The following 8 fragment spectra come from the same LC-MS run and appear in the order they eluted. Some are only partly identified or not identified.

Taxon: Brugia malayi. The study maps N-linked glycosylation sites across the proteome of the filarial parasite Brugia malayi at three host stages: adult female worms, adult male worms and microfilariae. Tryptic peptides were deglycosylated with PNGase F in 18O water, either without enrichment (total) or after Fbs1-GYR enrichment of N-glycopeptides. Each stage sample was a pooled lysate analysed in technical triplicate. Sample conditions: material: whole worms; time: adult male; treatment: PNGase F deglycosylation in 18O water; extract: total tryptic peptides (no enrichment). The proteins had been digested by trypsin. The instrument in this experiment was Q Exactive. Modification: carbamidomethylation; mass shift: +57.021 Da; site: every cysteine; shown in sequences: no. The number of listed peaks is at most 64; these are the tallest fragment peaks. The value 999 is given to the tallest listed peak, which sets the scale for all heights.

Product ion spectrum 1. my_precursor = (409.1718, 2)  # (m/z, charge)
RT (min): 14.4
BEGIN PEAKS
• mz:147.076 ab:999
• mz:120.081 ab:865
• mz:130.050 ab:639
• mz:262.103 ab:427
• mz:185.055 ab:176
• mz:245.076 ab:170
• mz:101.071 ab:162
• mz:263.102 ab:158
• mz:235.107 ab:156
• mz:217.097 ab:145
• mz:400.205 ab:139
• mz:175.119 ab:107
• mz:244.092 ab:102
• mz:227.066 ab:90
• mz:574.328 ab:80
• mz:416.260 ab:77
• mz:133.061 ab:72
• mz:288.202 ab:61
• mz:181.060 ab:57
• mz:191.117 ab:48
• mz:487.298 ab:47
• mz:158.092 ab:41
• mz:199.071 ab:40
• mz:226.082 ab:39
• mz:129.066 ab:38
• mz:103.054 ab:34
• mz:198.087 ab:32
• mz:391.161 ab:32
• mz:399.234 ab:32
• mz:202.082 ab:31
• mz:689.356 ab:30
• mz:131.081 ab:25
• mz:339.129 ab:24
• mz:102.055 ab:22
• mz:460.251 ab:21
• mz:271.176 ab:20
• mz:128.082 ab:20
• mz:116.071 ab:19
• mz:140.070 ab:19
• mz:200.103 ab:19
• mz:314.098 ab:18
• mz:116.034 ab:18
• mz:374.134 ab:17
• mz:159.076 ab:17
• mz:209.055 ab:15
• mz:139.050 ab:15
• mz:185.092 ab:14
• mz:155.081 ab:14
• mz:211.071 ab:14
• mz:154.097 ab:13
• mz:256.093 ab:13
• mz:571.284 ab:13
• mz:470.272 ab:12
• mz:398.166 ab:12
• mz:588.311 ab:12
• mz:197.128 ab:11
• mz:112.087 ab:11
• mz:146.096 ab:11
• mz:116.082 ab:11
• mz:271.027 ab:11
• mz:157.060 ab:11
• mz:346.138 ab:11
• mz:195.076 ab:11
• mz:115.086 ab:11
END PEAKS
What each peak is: none made
Candidate sequences: unidentified

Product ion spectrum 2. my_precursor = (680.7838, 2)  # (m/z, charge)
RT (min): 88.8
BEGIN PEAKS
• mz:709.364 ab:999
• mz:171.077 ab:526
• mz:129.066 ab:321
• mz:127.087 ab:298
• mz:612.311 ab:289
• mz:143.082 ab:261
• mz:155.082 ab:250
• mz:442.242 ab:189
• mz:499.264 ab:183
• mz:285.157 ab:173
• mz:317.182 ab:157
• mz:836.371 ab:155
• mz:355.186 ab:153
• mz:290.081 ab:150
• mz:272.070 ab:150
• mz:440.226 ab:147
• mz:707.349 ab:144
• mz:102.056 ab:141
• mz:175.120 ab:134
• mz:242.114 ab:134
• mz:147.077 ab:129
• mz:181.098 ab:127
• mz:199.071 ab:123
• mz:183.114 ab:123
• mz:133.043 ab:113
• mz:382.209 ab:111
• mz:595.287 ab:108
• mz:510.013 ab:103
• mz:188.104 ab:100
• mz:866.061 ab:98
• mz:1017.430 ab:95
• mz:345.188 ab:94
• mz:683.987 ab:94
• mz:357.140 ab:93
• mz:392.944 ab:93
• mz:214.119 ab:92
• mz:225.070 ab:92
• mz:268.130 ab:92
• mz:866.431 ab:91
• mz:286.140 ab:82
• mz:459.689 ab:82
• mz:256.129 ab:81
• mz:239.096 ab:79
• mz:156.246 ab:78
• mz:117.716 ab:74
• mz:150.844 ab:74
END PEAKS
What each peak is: none made
Candidate sequences: no peptide assigned

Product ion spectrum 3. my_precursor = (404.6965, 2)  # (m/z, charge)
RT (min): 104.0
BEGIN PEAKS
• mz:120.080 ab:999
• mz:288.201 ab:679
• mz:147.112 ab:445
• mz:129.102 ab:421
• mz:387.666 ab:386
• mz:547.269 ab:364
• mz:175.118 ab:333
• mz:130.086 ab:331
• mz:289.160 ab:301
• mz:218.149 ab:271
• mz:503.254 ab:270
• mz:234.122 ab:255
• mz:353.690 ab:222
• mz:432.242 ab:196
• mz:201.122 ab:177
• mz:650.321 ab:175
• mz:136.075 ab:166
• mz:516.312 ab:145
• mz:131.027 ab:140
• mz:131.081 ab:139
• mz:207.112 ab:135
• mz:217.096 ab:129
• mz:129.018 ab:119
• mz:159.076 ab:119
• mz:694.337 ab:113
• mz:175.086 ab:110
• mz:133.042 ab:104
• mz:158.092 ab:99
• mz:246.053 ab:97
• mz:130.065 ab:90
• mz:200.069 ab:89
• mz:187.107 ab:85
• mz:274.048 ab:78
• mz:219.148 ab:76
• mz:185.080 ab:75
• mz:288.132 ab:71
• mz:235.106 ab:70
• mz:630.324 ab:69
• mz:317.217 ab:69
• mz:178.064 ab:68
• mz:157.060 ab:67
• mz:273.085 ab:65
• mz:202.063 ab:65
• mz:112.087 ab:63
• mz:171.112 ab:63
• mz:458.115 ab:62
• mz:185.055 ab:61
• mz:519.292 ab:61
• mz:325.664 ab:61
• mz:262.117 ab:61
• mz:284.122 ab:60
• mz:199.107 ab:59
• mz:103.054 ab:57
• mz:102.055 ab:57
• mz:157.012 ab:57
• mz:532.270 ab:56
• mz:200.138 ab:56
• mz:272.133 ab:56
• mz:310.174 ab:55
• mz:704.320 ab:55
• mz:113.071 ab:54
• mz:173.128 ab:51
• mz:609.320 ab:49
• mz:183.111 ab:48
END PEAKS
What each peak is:
* 147.11 = y1 +K
* 218.15 = y2 +A
* 317.22 = y3 +V
* 432.24 = y4 +D
* 547.27 = y5 +D
* 694.34 = y6 +F
* 262.12 = b2 +NF
* 129.10 = y1-H2O
* 130.09 = y1-NH3
* 200.14 = y2-H2O
* 201.12 = y2-NH3
* 234.12 = a2
* 120.08 = Imm-F
Candidate sequences:
* NFDDVAK	98%

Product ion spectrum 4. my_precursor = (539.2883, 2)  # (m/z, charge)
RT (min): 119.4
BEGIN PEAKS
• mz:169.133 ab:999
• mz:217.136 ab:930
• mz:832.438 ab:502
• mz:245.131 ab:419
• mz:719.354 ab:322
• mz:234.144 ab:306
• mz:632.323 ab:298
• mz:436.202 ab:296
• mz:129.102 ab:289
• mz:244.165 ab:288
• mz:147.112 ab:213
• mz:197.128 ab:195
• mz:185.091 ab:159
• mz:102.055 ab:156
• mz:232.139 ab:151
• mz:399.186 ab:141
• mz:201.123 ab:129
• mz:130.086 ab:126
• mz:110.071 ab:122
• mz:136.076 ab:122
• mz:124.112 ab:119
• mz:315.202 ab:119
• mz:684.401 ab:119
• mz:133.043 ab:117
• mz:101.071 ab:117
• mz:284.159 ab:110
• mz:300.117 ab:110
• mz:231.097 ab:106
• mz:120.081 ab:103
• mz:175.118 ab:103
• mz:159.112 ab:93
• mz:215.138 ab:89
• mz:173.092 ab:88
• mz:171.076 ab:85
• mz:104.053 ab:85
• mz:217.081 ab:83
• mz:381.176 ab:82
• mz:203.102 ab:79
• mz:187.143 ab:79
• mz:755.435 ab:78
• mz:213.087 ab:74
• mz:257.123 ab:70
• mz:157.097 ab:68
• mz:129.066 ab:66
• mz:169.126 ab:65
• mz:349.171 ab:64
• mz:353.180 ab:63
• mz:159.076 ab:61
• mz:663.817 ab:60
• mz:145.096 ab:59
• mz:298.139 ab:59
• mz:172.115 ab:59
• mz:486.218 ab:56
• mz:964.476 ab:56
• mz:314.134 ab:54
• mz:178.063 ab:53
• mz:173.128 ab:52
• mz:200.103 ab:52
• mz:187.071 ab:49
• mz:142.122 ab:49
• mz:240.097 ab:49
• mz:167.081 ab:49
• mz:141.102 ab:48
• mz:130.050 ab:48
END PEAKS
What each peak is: none made
Candidate sequences: unassigned
Some peaks fit a peptide that may have been co-isolated: IMISPVSDSK (2+, m/z 538.79): y1 147.11, y2 234.14, b2 245.13, y3 349.17, y4 436.20, y6 632.32, y7 719.35, y8 832.44

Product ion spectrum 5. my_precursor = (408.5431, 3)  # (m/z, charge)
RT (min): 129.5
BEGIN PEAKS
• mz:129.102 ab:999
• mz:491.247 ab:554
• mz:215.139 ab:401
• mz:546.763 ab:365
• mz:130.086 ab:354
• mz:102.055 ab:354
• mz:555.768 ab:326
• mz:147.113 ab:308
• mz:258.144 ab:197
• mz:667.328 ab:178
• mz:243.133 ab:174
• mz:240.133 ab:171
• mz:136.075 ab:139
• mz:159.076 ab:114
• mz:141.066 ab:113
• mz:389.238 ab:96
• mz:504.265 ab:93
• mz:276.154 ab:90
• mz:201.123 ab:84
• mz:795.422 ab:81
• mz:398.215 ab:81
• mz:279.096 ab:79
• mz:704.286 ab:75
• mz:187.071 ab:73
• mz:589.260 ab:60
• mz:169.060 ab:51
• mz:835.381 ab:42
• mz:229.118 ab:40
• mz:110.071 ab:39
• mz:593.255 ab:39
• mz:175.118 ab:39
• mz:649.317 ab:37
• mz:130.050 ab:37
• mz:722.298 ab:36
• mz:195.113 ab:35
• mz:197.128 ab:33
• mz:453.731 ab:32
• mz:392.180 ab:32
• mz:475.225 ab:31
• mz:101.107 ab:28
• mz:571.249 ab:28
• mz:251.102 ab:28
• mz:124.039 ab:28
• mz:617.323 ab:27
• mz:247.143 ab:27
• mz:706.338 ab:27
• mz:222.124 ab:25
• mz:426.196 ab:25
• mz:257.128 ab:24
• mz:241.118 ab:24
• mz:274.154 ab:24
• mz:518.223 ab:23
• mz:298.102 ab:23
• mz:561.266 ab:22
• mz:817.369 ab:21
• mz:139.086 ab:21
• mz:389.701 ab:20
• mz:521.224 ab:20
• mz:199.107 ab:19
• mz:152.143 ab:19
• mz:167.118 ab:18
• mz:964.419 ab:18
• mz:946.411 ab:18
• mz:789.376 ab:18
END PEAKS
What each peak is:
* 147.11 = y1 +K
* 276.15 = y2 +E
* 389.24 = y3 +L
* 504.27 = y4 +D
* 667.33 = y5 +Y
* 795.42 = y6 +K
* 398.22 = y6++
* 491.25 = y8++ +GE
* 555.77 = y9++ +E
* 243.13 = b2 +LE
* 835.38 = b7
* 129.10 = y1-H2O
* 130.09 = y1-NH3
* 258.14 = y2-H2O
* 649.32 = y5-H2O
* 389.70 = y6-NH3++
* 453.73 = y7-H2O++
* 546.76 = y9-H2O++
* 817.37 = b7-H2O
* 215.14 = a2
* 159.08 = EG-CO internal
* 169.06 = EG-H2O internal
* 187.07 = EG internal
* 201.12 = DL-CO internal
* 229.12 = DL internal
* 251.10 = YD-CO internal
* 279.10 = YD internal
* 392.18 = YDL internal
* 521.22 = YDLE internal
* 101.11 = Imm-K
* 102.06 = Imm-E
* 136.08 = Imm-Y
Candidate sequences:
* LEGEKYDLEK	99%

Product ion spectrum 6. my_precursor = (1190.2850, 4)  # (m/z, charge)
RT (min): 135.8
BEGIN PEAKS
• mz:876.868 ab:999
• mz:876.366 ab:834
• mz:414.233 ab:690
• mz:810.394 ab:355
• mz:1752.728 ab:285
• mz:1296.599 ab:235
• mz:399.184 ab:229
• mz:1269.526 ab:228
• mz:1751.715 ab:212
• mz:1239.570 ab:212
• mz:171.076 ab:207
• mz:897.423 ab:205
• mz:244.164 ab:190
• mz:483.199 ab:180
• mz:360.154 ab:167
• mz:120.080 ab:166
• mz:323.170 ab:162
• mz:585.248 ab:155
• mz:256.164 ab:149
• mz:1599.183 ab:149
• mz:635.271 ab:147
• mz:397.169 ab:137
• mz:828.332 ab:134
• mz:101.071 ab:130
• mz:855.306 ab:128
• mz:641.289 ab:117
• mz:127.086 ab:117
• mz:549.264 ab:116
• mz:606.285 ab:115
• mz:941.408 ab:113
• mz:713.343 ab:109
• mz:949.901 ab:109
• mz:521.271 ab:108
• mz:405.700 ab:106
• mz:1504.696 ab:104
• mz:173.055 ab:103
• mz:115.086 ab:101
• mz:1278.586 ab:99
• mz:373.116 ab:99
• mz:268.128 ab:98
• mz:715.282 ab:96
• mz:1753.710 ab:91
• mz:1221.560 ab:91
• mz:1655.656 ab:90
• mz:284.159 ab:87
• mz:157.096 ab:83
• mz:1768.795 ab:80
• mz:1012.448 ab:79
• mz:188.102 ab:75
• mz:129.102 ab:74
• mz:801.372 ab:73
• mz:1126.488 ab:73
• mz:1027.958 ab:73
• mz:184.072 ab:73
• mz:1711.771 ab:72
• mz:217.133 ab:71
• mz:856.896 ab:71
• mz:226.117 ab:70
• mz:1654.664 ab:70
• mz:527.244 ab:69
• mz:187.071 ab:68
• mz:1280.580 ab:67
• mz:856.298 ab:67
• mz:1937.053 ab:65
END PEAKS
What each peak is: none made
Candidate sequences: no peptide assigned

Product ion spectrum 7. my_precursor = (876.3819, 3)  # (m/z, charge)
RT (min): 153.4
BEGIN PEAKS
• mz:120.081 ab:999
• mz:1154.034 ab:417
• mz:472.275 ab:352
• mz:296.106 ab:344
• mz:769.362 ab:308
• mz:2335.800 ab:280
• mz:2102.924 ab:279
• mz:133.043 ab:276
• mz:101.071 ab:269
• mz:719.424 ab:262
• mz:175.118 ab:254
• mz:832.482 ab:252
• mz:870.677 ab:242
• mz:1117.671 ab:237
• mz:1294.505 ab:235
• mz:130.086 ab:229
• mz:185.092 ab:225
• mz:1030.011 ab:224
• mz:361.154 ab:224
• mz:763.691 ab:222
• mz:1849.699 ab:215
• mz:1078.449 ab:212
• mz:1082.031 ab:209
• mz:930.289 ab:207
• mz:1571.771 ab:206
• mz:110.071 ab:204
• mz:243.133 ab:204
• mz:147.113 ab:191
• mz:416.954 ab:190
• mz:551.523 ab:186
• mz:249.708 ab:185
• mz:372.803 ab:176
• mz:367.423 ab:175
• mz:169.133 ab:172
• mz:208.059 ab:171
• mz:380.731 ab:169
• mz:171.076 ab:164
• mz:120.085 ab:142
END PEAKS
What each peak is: none made
Candidate sequences: not identified

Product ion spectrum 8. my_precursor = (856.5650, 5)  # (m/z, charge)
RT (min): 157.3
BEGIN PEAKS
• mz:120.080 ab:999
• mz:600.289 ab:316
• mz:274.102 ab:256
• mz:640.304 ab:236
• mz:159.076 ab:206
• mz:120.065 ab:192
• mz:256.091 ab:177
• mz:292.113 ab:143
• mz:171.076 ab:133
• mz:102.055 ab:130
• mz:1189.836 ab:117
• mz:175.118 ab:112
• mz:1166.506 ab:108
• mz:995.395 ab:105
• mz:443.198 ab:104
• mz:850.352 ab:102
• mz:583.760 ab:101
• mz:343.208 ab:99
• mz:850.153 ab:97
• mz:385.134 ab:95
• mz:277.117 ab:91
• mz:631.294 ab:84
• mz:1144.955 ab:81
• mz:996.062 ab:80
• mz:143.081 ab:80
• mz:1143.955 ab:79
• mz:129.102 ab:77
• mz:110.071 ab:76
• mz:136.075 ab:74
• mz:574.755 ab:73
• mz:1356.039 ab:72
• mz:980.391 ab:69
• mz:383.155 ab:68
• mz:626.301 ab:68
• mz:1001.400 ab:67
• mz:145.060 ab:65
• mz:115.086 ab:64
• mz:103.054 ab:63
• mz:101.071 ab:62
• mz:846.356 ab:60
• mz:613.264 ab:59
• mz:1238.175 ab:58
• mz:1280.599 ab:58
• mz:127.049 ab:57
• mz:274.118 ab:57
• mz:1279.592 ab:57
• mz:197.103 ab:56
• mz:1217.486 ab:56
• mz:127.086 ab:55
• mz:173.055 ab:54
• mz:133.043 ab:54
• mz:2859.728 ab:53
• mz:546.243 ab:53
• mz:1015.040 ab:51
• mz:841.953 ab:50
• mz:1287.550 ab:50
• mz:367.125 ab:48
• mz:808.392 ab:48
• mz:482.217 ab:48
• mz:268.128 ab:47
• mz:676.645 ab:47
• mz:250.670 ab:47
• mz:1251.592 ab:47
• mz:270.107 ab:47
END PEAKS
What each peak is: none made
Candidate sequences: unassigned